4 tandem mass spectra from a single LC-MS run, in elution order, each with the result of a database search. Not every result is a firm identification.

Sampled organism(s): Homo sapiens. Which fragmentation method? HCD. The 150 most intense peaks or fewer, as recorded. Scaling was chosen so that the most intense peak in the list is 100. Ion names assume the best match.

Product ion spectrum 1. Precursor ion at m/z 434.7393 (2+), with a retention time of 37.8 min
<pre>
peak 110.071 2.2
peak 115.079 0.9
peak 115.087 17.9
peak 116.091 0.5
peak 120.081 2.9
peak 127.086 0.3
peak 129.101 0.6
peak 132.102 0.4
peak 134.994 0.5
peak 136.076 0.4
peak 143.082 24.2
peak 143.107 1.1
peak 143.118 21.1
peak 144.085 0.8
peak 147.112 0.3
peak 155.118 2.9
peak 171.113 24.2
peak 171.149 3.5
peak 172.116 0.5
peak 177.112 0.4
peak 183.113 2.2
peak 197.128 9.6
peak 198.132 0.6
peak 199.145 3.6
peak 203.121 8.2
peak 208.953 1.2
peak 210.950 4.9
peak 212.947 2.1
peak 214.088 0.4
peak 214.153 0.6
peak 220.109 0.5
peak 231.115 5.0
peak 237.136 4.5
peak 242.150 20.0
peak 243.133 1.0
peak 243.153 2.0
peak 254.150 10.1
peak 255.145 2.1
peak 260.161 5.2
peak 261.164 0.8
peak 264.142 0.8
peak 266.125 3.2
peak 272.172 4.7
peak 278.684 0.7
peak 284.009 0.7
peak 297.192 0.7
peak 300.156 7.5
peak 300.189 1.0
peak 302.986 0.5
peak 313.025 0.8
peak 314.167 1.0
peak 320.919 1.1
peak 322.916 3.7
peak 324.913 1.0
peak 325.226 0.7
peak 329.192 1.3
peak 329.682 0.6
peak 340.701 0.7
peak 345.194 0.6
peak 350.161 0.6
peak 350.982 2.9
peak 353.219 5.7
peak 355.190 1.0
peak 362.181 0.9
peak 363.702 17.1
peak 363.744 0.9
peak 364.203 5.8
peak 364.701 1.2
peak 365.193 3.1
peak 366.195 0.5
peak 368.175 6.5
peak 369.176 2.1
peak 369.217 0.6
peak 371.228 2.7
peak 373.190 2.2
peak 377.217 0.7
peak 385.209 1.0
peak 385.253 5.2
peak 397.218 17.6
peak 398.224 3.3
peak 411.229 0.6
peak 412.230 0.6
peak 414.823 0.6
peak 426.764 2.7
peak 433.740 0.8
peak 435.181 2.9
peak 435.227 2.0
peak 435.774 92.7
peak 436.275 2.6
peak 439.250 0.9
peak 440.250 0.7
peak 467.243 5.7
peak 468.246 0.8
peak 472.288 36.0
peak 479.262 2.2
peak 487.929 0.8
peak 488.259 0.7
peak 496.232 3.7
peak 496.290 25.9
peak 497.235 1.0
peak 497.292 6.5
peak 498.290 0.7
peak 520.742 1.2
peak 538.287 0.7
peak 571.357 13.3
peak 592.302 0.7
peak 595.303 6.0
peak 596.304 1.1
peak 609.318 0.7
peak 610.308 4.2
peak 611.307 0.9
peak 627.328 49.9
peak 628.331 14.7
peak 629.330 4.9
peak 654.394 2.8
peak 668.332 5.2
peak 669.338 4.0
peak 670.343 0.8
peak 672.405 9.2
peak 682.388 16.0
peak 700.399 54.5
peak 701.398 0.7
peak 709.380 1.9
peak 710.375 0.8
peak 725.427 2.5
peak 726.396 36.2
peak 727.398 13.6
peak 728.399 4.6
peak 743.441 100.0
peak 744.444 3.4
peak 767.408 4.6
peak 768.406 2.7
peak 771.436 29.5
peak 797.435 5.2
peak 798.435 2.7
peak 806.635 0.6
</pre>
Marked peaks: immonium H (110.071) | a(2) (115.087) | a(2) isotope (116.091) | y(1) (132.102) | b(2) (143.082) | b(2) isotope (144.085) | a(3) (214.153) | b(3) (242.150) | y(2)-NH3 (243.133) | b(3) isotope (243.153) | y(2) (260.161) | y(2) isotope (261.164) | y(5)^2 (314.167) | a(4) (345.194) | y(6)-NH3^2 (355.190) | y(6)^2 (363.702) | y(6)^2 isotope (364.203) | y(6)^2 2nd isotope (364.701) | int. VHQ (365.193) | int. VHQ isotope (366.195) | int. MVH (368.175) | int. MVH isotope (369.176) | b(4) (373.190) | y(3) (397.218) | y(3) isotope (398.224) | int. VMVH (467.243) | int. VMVH isotope (468.246) | y(4)-NH3 (479.262) | int. MVHQ (496.232) | y(4) (496.290) | int. MVHQ isotope (497.235) | y(4) isotope (497.292) | b(6) (609.318) | y(5) (627.328) | y(5) isotope (628.331) | y(5) 2nd isotope (629.330) | y(6) (726.396) | y(6) isotope (727.398) | y(6) 2nd isotope (728.399) | y(7) (797.435) | y(7) isotope (798.435)
Assignment: AAVMVHQL
Probability: 99%
Runners-up: none
Calculated mass: 867.4637 Da | Explained intensity: 35% | Backbone bonds with an ion: 7 of 7 | Stretches of unproven order: none

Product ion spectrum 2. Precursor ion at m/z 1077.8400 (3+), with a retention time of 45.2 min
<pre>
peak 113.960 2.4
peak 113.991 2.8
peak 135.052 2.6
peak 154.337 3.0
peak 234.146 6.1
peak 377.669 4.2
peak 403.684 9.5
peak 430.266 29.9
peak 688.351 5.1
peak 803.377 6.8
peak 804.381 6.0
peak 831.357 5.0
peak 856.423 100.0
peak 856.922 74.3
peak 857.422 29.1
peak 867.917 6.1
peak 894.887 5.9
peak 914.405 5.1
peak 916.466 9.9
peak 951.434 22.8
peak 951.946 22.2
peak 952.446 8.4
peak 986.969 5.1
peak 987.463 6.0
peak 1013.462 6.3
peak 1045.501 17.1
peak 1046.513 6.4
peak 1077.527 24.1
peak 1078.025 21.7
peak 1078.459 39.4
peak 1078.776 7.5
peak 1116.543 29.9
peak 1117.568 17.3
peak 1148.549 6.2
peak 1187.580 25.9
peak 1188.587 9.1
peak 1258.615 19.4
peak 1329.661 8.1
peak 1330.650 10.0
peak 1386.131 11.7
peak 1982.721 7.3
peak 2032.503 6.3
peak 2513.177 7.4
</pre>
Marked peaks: y(2) (234.146) | y(4) (430.266) | y(6) (688.351) | y(7) (803.377) | y(7) isotope (804.381) | y(8) (916.466) | y(9) (1045.501) | y(9) isotope (1046.513) | y(10) (1116.543) | y(11) (1187.580) | y(11) isotope (1188.587) | y(12) (1258.615) | y(13) (1329.661)
Assignment: ELEEQDSTQATTQQAQLAAAAEIDEEPVSK at M+1
Probability: 30%
Runners-up: ELEEQDSTQATTQ(+0.98)QAQLAAAAEIDEEPVSK - 15%; ELEEQDSTQ(+0.98)ATTQQAQLAAAAEIDEEPVSK - 15%; ELEEQ(+0.98)DSTQATTQQAQLAAAAEIDEEPVSK - 15%

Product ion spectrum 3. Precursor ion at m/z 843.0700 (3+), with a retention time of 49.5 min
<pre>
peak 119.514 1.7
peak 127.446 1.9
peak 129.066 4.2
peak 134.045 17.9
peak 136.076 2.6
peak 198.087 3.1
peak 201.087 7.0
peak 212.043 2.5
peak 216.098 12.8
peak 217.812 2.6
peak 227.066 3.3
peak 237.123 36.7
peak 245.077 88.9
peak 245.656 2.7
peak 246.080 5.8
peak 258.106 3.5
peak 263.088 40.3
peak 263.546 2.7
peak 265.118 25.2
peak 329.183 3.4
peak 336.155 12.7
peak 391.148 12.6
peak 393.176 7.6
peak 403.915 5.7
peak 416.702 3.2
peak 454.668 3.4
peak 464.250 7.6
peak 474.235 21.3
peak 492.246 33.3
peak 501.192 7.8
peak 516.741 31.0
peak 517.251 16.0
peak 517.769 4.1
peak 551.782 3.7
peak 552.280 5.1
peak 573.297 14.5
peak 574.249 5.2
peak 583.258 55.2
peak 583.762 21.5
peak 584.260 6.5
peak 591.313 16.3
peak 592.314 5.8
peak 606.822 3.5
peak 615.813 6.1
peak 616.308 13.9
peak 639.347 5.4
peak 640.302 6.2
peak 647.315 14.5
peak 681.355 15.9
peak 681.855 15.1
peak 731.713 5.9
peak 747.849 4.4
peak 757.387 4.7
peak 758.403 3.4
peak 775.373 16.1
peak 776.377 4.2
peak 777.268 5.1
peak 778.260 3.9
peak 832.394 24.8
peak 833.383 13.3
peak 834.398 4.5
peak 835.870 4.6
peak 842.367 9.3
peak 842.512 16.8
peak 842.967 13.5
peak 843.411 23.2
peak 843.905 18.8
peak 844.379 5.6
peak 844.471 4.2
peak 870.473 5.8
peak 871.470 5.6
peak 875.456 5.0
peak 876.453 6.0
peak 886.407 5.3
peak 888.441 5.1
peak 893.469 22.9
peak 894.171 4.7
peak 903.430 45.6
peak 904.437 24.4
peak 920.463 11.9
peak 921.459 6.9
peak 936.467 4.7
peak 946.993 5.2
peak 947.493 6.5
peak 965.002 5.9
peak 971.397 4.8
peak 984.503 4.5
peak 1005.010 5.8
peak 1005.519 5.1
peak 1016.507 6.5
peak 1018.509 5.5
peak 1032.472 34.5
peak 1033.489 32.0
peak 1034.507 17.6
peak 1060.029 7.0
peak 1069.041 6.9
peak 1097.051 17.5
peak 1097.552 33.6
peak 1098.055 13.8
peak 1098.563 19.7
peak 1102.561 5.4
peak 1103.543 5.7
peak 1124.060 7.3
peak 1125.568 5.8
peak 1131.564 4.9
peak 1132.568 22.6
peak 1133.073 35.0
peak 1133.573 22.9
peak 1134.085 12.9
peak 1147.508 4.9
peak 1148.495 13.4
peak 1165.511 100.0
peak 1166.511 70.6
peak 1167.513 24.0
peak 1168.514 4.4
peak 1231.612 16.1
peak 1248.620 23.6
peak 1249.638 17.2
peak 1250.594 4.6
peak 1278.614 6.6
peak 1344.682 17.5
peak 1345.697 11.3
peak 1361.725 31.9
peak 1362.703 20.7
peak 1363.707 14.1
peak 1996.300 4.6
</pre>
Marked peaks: int. AG (129.066) | y(1) (134.045) | immonium Y (136.076) | int. SQ-H2O (198.087) | int. AE (201.087) | int. SQ (216.098) | a(2) (237.123) | y(2)-H2O (245.077) | y(2)-H2O isotope (246.080) | int. GAE (258.106) | y(2) (263.088) | b(2) (265.118) | int. SQL (329.183) | b(3) (336.155) | y(4) (391.148) | b(4) (393.176) | a(5) (464.250) | b(5)-H2O (474.235) | b(5) (492.246) | y(5)-H2O (501.192) | b(6)-H2O (573.297) | y(11)-H2O^2 (574.249) | y(11)^2 (583.258) | y(11)^2 isotope (583.762) | y(11)^2 2nd isotope (584.260) | b(6) (591.313) | b(6) isotope (592.314) | int. PPHSID (647.315) | b(8)-H2O (775.373) | b(8)-H2O isotope (776.377) | b(9)-H2O (903.430) | b(9)-H2O isotope (904.437) | y(9) (971.397) | b(19)^2 (1005.010) | b(19)^2 isotope (1005.519) | b(10)-H2O (1016.507) | b(10) (1034.507) | b(20)-H2O^2 (1060.029) | b(20)^2 (1069.041) | b(21)^2 (1097.552) | b(21)^2 isotope (1098.055) | b(21)^2 2nd isotope (1098.563) | b(11)-H2O (1103.543) | b(22)-H2O^2 (1124.060) | b(22)^2 (1133.073) | b(22)^2 isotope (1133.573) | b(22)^2 2nd isotope (1134.085) | y(11)-H2O (1147.508) | y(11)-NH3 (1148.495) | y(11) (1165.511) | y(11) isotope (1166.511) | y(11) 2nd isotope (1167.513) | y(11) 3rd isotope (1168.514) | b(12)-H2O (1231.612) | y(12) (1278.614) | b(13)-H2O (1344.682) | b(13)-H2O isotope (1345.697) | b(13) (1362.703) | b(13) isotope (1363.707)
Assignment: TYAGVVN(+0.98)SQLSQLPPHSIDQGAED
Probability: 55%
Runners-up: TYAGVVNSQ(+0.98)LSQLPPHSIDQGAED - 35%
These differ only in where the modification sits.

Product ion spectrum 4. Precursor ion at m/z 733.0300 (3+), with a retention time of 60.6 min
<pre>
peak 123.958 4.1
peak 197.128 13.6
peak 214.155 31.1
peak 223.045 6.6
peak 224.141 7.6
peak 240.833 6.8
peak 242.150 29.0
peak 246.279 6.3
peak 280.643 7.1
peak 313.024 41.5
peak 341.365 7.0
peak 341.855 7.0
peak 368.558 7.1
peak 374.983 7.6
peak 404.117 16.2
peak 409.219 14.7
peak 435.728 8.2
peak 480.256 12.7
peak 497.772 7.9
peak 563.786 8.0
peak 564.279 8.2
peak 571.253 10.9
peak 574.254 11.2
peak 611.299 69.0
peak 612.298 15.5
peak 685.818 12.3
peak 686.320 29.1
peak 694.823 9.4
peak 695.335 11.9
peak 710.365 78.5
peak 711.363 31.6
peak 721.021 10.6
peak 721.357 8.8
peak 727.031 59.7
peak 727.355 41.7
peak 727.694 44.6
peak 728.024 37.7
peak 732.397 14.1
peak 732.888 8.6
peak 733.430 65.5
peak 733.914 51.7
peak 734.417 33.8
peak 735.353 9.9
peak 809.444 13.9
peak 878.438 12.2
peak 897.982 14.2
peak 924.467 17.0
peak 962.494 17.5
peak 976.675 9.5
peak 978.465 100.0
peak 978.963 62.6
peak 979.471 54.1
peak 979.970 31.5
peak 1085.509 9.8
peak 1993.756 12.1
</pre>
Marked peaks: a(2) (214.155) | b(2)-H2O (224.141) | b(2) (242.150) | y(3) (409.219) | b(8)-H2O^2 (435.728) | y(4) (480.256) | b(11)-H2O^2 (563.786) | b(11)-NH3^2 (564.279) | y(5) (611.299) | y(5) isotope (612.298) | b(13)-H2O^2 (685.818) | b(13)^2 (694.823) | y(6) (710.365) | y(6) isotope (711.363) | prec-H2O^3 (727.031) | prec-NH3^3 (727.355) | prec-NH3^3 isotope (727.694) | prec-NH3^3 2nd isotope (728.024) | b(14)-H2O^2 (735.353) | y(8) (924.467) | y(18)^2 (978.465) | y(18)^2 isotope (978.963) | y(18)^2 2nd isotope (979.471) | y(18)^2 3rd isotope (979.970)
Assignment: QLPPHSIDQGAEDVVMAFSR
Probability: 90%
Runners-up: none
Calculated mass: 2196.0634 Da | Explained intensity: 62% | Backbone bonds with an ion: 7 of 19 | Stretches of unproven order: Q1-L2, P3-E12, F18-R20